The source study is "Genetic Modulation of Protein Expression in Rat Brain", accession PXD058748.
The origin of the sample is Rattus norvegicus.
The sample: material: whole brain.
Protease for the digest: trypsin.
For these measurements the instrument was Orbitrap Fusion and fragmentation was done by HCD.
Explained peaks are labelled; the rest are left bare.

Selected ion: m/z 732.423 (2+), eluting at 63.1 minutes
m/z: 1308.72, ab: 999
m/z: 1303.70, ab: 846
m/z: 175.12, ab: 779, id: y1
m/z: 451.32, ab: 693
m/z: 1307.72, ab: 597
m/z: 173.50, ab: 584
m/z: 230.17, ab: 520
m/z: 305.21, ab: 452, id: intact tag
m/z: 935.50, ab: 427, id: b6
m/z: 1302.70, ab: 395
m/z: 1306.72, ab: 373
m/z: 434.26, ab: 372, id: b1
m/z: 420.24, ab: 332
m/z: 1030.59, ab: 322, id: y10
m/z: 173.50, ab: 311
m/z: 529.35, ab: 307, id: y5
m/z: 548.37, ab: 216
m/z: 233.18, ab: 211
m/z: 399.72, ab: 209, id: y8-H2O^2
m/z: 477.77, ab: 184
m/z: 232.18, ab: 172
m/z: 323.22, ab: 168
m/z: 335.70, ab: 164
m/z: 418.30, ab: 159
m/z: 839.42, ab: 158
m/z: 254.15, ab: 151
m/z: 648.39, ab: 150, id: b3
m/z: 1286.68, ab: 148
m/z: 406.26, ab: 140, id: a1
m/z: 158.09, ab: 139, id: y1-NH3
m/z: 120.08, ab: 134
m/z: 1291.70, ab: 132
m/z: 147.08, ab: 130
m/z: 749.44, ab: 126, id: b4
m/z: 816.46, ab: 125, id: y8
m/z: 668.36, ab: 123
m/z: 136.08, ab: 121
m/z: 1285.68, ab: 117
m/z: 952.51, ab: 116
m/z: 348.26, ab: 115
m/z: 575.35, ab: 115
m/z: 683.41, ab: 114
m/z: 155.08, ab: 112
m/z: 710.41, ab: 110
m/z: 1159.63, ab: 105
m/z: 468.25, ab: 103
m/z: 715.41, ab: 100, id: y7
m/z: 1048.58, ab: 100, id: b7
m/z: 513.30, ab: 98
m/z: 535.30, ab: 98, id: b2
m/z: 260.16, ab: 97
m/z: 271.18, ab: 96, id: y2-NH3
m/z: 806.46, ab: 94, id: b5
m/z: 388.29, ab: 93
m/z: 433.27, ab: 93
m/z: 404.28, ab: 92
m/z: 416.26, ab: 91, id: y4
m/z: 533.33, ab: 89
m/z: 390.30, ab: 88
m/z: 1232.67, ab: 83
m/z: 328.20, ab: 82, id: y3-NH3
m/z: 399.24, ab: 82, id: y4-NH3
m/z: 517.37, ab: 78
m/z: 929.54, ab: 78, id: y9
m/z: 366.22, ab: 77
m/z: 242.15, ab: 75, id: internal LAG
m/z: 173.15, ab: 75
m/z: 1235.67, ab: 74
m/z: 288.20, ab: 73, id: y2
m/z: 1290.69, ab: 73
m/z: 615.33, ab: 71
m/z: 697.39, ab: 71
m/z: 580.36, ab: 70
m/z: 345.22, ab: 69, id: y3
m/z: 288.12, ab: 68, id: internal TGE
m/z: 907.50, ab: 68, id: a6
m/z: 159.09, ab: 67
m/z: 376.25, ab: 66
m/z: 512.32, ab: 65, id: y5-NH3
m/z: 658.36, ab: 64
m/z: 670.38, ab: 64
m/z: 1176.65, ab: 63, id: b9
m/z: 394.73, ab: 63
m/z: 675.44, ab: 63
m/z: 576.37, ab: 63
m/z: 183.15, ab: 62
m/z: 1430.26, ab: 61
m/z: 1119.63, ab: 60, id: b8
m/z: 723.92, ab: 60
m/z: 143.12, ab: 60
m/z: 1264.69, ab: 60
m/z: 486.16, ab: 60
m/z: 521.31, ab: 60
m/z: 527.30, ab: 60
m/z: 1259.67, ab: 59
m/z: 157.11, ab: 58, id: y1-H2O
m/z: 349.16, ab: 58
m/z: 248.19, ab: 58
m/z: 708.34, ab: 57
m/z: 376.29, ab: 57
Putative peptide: (+304.21)-ETLTGELAGLR, secure, 99%
Calculated monoisotopic mass: 1462.8316 Da
Matched intensity: 30%
Bonds covered: 10 of 10
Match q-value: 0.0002
Observed mass: 1462.831 Da